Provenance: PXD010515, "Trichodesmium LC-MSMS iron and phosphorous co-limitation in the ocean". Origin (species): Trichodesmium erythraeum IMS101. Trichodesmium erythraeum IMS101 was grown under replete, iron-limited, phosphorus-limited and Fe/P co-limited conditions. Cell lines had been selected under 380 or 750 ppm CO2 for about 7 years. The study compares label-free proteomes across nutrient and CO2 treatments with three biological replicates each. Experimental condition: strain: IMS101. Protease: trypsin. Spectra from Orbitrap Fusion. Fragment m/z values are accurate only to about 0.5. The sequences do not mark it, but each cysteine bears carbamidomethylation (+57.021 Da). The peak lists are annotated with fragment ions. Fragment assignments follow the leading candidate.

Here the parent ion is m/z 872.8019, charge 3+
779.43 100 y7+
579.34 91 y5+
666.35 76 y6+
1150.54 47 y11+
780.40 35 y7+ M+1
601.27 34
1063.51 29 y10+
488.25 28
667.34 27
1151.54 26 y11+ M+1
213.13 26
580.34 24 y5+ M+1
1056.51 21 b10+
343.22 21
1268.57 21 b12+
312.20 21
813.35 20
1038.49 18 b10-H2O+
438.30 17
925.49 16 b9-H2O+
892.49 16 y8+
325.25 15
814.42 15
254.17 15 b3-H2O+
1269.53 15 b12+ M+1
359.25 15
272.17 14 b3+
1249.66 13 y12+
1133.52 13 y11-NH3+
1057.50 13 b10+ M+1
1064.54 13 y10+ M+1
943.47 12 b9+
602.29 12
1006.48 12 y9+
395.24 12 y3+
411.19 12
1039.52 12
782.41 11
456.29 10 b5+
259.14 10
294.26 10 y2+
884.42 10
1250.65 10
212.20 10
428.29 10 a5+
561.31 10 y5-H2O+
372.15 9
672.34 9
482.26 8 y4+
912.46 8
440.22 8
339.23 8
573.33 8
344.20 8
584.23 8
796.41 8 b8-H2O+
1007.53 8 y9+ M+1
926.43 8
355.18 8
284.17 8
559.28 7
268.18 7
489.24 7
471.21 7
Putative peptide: LGTIAPNFELPDVVSGNIISPSTFK
Certainty: 0.95
PTMs: none; Formula: C120H190N28O37; Monoisotopic mass: 2615.3847 Da; Intensity explained: 62%